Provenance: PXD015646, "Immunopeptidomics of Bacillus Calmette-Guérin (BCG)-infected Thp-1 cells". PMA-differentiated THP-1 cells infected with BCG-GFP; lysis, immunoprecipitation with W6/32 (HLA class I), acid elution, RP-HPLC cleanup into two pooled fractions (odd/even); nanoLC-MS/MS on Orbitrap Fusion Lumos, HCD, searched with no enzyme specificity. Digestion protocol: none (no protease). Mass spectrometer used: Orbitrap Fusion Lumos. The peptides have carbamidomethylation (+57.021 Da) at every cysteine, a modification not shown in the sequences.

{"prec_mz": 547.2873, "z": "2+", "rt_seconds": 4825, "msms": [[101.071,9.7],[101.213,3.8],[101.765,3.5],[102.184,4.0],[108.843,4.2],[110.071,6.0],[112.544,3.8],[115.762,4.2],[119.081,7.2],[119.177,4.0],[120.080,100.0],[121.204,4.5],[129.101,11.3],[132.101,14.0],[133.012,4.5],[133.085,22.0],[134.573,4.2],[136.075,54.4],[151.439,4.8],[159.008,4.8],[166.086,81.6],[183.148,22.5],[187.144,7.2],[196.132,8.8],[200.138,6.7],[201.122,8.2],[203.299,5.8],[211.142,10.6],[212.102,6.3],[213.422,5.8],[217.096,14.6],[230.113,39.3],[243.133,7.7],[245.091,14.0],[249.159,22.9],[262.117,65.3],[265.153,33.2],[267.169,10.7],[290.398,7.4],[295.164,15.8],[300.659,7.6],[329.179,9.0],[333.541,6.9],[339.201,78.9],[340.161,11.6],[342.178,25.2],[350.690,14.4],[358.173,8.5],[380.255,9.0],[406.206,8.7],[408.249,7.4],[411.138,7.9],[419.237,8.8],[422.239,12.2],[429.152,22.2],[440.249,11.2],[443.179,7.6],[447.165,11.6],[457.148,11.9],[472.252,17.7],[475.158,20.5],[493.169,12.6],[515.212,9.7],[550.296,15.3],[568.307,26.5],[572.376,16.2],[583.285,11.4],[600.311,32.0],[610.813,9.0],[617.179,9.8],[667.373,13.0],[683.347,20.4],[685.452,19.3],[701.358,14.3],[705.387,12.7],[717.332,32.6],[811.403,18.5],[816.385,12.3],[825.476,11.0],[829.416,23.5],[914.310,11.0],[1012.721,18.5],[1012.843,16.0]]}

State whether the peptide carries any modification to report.
No, there is none to report.

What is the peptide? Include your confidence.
{"FNPIQTQVF": "very strong"}

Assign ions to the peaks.
101.07	Imm-Q
120.08	Imm-F
166.09	y1
245.09	b2-17
262.12	b2
265.15	y2
329.18	internal-TQV
339.20	internal-PIQ
340.16	internal-QTQ-18
358.17	internal-QTQ
440.25	internal-PIQT
472.25	b4
568.31	internal-PIQTQ
583.29	b5-17
600.31	b5
667.37	internal-PIQTQV
683.35	b6-18
701.36	b6
811.40	b7-18
829.42	b7

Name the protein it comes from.
U5 small nuclear ribonucleoprotein 200 kDa helicase (SNRNP200, O75643, Homo sapiens), residues 1328 to 1336.

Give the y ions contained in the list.
y1 and y2.